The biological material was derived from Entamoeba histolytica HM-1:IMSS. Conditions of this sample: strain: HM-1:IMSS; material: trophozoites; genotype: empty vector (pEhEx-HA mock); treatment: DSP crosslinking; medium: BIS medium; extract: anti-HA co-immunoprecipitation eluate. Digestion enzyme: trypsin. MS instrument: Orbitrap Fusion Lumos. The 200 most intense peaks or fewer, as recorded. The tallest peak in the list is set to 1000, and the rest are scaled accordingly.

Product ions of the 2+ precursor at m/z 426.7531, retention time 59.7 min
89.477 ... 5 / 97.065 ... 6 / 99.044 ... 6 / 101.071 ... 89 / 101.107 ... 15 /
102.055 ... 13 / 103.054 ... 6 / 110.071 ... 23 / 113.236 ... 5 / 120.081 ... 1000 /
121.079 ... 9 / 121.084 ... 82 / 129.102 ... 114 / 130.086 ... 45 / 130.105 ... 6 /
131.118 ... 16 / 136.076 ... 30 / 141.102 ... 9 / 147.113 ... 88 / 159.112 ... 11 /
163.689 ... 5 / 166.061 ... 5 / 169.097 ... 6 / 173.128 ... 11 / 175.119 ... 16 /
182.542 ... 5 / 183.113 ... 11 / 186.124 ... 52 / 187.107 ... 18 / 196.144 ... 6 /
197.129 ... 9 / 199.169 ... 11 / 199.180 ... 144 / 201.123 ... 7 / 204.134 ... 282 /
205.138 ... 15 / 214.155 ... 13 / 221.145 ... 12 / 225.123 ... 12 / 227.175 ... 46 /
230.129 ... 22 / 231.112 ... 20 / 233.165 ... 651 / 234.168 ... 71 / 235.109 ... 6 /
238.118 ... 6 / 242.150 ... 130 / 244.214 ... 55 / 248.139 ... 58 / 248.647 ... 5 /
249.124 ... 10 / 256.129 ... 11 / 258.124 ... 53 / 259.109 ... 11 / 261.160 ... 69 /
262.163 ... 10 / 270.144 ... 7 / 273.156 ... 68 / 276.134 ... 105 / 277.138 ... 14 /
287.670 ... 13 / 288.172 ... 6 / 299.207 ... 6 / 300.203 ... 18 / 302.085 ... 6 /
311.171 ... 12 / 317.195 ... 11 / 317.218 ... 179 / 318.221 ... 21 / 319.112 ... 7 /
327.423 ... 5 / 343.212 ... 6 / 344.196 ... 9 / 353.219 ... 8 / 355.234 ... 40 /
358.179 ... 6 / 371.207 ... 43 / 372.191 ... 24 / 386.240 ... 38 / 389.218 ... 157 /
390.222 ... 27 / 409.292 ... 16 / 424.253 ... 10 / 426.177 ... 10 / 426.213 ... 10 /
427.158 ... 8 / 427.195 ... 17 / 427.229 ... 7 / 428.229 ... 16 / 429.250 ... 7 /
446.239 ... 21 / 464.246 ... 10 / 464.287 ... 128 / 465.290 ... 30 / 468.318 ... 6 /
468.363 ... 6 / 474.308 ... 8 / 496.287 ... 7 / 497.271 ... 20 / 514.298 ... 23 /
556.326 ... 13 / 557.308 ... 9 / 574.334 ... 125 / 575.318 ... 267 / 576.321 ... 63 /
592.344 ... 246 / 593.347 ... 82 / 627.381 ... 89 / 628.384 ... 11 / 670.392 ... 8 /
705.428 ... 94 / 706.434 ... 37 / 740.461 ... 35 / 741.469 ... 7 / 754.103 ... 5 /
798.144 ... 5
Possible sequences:
1. FIQFIGK | 99%
Modified residues: none; Molecular formula: C43H65N9O9; Theoretical neutral mass: 851.4905 Da; Cleavages seen: 6 of 6; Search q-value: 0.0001; Order not shown by the fragments: none
Explained peaks: Imm-F (120.08), a(2) (233.17), y(2) (204.13), y(5)-NH3 (575.32), y(5) (592.34), y(3) (317.22), b(3) (389.22), internal IQ (242.15), y(4) (464.29), y(1)-H2O (129.10), internal QF (276.13), y(6) (705.43), Imm-Q (101.07), y(1) (147.11), Imm-F M+1 (121.08), y(5) M+1 (593.35), a(2) M+1 (234.17), b(2) (261.16), y(5)-NH3 M+1 (576.32), internal QF-CO (248.14), y(2)-H2O (186.12), y(1)-NH3 (130.09), b(3)-H2O (371.21), y(6) M+1 (706.43), y(4) M+1 (465.29), b(3) M+1 (390.22), b(3)-NH3 (372.19), y(3) M+1 (318.22), internal QFIG (446.24), y(2)-NH3 (187.11), Imm-K (101.11), y(2) M+1 (205.14), internal QF M+1 (277.14), internal IQ-CO (214.16), b(2) M+1 (262.16), y(6)++ (353.22), y(1)-H2O M+1 (130.11), y(3)-H2O (299.21)